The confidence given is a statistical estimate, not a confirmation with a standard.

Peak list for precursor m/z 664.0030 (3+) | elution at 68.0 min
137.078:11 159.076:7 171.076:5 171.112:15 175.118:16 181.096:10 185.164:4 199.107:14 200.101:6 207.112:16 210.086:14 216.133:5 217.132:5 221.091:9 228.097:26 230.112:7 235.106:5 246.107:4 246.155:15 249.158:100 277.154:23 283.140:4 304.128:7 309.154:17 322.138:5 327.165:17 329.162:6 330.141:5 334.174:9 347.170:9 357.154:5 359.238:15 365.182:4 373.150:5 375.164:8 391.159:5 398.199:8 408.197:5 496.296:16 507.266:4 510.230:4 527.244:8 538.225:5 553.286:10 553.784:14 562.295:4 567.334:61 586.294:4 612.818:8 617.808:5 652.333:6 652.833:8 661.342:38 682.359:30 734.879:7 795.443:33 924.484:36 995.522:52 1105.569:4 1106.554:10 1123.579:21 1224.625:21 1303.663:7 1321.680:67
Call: IYGTSFPTQAELDAHLAR 0.99
Chemical formula: C89H136N24O28 | Calculated mass: 1988.9956 Da | Error: -4.2 ppm | Matched intensity: 87% | Cleavages seen: 15 of 17 | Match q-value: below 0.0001 | Source protein: Threonine--tRNA ligase (thrS, A0A0K2G831) | Position in protein: 216-233 | Order not shown by the fragments: I1-Y2, T4-S5
Identified fragments:
mz,ion
175.118,y1
246.155,y2
359.238,y3
496.296,y4
567.334,y5
682.359,y6
795.443,y7
924.484,y8
995.522,y9
1123.579,y10
562.295,y10++
1224.625,y11
612.818,y11++
1321.680,y12
661.342,y12++
734.879,y13++
277.154,b2
334.174,b3
1105.569,y10-H2O
1106.554,y10-NH3
553.286,y10-H2O++
553.784,y10-NH3++
1303.663,y12-H2O
652.333,y12-H2O++
652.833,y12-NH3++
249.158,a2
159.076,int. GT
171.112,int. PT-CO
181.096,int. PT-H2O
199.107,int. PT
200.101,int. QA
207.112,int. SF-CO
221.091,int. YG
228.097,int. GTS-H2O
230.112,int. TQ
235.106,int. SF
246.107,int. GTS
304.128,int. YGT-H2O
309.154,int. PTQ-H2O
322.138,int. YGT
327.165,int. PTQ
398.199,int. PTQA
527.244,int. PTQAE

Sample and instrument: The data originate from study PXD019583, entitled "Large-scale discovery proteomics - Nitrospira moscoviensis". organism=Nitrospira moscoviensis. Sample conditions: run type: fraction series; strain: M-1; genome: NZ_CP011801.1; material: cells; medium: NOB mineral salts medium with nitrite; setting: membrane bioreactor, steady state; extract: soluble protein fraction, high pH reversed-phase fractionated; fraction: high pH fraction 6. Digestion enzyme: trypsin. The experiment used Q Exactive as its mass spectrometer.